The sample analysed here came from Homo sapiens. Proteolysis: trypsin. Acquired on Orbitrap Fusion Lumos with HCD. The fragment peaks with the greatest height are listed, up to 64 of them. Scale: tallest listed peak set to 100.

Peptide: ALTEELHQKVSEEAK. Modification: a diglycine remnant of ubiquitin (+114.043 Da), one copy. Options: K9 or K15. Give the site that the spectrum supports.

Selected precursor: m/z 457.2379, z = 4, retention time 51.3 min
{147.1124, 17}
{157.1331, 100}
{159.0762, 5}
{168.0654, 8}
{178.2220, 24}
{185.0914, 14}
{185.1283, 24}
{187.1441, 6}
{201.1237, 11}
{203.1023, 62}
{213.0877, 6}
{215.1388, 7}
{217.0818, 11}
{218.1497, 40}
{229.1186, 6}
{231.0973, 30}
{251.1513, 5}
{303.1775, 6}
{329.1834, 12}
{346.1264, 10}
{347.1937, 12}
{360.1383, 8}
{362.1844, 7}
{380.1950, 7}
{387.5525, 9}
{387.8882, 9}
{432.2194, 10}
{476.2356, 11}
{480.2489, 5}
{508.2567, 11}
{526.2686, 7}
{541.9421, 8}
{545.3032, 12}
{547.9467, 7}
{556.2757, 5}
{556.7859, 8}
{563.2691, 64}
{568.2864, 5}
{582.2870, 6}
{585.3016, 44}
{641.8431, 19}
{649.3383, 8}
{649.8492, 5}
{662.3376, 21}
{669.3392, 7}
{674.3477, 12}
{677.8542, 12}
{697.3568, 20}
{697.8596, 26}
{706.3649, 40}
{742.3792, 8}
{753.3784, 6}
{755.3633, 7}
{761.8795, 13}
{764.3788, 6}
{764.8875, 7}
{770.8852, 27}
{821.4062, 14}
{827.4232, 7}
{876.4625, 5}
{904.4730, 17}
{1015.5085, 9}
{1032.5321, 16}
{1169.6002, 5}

Localization to K9 is in line with y2+ at 218.1497, y5+ at 563.2691 and y6+ at 662.3376; localization to K15 is not. The peptide is ALTEELHQK[+114.0429]VSEEAK; the site is K9.

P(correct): 99%
Annotated peaks: [(147.1124, "y1+"), (218.1497, "y2+"), (347.1937, "y3+"), (476.2356, "y4+"), (563.2691, "y5+"), (662.3376, "y6+"), (904.4730, "y7+"), (1032.5321, "y8+"), (1169.6002, "y9+"), (585.3016, "y9++"), (641.8431, "y10++"), (706.3649, "y11++"), (770.8852, "y12++"), (821.4062, "y13++"), (547.9467, "y13+++"), (185.1283, "b2+"), (201.1237, "y2-NH3+"), (329.1834, "y3-H2O+"), (1015.5085, "y8-NH3+"), (508.2567, "y8-NH3++"), (697.3568, "y11-H2O++"), (697.8596, "y11-NH3++"), (761.8795, "y12-H2O++"), (157.1331, "a2+"), (187.1441, "int LT-CO"), (203.1023, "int TE-CO"), (213.0877, "int TE-H2O"), (215.1388, "int LT"), (217.0818, "int SE"), (231.0973, "int TE"), (251.1513, "int LH"), (346.1264, "int SEE"), (360.1383, "int TEE"), (362.1844, "int ELH-H2O"), (380.1950, "int ELH")]